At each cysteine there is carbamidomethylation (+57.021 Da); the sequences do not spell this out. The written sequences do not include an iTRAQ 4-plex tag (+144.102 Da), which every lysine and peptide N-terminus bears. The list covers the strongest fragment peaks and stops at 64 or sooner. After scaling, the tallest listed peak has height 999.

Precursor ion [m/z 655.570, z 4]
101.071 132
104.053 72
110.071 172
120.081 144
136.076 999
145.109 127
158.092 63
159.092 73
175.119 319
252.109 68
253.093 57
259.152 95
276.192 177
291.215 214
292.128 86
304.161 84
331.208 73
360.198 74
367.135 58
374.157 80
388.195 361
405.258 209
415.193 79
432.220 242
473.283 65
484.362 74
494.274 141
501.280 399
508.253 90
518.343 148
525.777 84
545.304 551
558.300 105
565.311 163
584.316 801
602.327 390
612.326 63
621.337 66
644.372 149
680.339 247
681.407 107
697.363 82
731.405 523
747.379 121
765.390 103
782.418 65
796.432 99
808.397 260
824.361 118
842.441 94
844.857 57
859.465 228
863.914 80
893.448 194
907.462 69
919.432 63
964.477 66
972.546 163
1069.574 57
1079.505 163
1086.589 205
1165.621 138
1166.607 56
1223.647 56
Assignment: NELTYQMEQDHNLQSVLQER - 99%
PTMs: only the fixed ones
Chemical formula: C107[13C]3H175N32[15N]O39S
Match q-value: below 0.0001
Protein: ATP-dependent RNA helicase A (Dhx9, O70133)
Residues: 368-387
Order taken from the database: M7-D10
Matched peaks:
101.071 132 imm. Q
104.053 72 imm. M
110.071 172 imm. H
120.081 144 ?
136.076 999 imm. Y
145.109 127 cleaved tag
158.092 63 y1-NH3
159.092 73 ?
175.119 319 y1
252.109 68 int HN
253.093 57 int DH
259.152 95 b1
276.192 177 ?
291.215 214 ?
292.128 86 int YQ
304.161 84 y2
331.208 73 ?
360.198 74 a2
367.135 58 int DHN
374.157 80 ?
388.195 361 b2
405.258 209 ?
415.193 79 y3-NH3
432.220 242 y3
473.283 65 a3
484.362 74 ?
494.274 141 ?
501.280 399 b3
508.253 90 ?
518.343 148 ?
525.777 84 ?
545.304 551 y4
558.300 105 ?
565.311 163 ?
584.316 801 b4-H2O
602.327 390 b4
612.326 63 y10++
621.337 66 ?
644.372 149 y5
680.339 247 ?
681.407 107 ?
697.363 82 ?
731.405 523 y6
747.379 121 b5-H2O
765.390 103 b5
782.418 65 ?
796.432 99 ?
808.397 260 ?
824.361 118 b12++
842.441 94 y7-NH3
844.857 57 ?
859.465 228 y7
863.914 80 y14++
893.448 194 b6
907.462 69 ?
919.432 63 y15-NH3++
964.477 66 ?
972.546 163 y8
1069.574 57 ?
1079.505 163 ?
1086.589 205 y9
1165.621 138 ?
1166.607 56 ?
1223.647 56 y10

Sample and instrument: Biological source: Mus musculus. The sample: material: sperm; itraq mix: Cmtm4 knockout and wild type. Digested with trypsin. Spectra were acquired on Q Exactive.